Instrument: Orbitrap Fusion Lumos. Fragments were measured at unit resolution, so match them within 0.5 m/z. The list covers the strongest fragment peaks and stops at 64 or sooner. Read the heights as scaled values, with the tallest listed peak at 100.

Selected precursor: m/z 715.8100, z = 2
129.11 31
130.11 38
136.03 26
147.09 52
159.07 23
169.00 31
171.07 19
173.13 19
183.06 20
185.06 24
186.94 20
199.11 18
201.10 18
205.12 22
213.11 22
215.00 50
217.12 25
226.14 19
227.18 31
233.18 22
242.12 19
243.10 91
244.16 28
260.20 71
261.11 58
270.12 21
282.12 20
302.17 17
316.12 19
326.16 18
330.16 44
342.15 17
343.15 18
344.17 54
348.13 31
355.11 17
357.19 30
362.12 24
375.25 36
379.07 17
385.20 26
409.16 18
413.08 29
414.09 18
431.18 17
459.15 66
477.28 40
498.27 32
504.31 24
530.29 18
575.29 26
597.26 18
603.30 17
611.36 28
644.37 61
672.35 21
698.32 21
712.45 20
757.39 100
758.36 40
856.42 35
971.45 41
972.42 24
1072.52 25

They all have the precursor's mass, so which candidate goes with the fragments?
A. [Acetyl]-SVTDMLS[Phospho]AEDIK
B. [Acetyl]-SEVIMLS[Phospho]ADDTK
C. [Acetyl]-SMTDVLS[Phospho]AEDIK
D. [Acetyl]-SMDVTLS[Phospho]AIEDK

[Acetyl]-SMTDVLS[Phospho]AEDIK, choice C.

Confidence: 99%
Peak identities: y1-H2O = 129.11, b1 = 130.11, y1 = 147.09, a2 = 233.18, y2-H2O = 242.12, b2-H2O = 243.10, y2 = 260.20, b3-H2O = 344.17, b3 = 362.12, y3 = 375.25, b4-H2O = 459.15, b4 = 477.28, y4 = 504.31, y5 = 575.29, y6-H3PO4 = 644.37, y7-H3PO4 = 757.39, b7 or y8-H3PO4 = 856.42, y9-H3PO4 = 971.45, y9-H3PO4 isotope = 972.42, y10-H3PO4 = 1072.52